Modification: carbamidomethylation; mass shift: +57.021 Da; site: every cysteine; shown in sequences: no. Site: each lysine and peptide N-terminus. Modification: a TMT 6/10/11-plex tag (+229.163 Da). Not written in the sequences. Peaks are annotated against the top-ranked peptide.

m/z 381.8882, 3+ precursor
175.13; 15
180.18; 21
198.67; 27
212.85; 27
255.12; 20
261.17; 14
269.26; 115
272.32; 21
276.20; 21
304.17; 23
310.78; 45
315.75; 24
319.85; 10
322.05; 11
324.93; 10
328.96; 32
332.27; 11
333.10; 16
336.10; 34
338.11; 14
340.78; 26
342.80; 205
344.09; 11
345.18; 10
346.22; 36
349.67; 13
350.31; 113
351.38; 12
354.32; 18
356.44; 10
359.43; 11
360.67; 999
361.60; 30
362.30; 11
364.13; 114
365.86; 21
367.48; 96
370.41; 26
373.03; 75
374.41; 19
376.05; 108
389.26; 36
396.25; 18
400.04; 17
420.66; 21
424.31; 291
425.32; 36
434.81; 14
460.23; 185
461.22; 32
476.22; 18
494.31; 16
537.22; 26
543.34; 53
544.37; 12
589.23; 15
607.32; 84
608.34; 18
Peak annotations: 276.20 = y2, 389.26 = y3, 460.23 = y4, 607.32 = y5, 304.17 = y5 2+, 360.67 = y6 2+, 424.31 = b2, 537.22 = b3, 269.26 = b3 2+, 342.80 = b4 2+, 376.05 = p-H2O 3+, 425.32 = b2 13C, 461.22 = y4 13C, 608.34 = y5 13C
Rank 1: GHLM(+15.99)AITR (confidence 99%)
Mods: oxidation on M4
Matched intensity: 65%
Bonds covered: 5 of 7
Protein: DNA-directed RNA polymerase II subunit RPB1 (POLR2A, P24928)
Protein's organism: Homo sapiens
Measured neutral mass: 1142.643 Da
Stretches of unproven order: G1-H2, T7-R8

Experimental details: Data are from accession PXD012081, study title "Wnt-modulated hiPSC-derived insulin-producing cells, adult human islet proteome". The sample comes from Homo sapiens. Experimental condition: run type: fraction series; material: hiPSC-derived pancreatic endocrine cells and adult pancreatic islets (mixed in TMT pool); extract: basic pH reversed-phase peptide fraction. Proteolysis was carried out with trypsin. Run on Orbitrap Fusion, fragmented with CID. Fragments were measured at unit resolution, so match them within 0.5 m/z.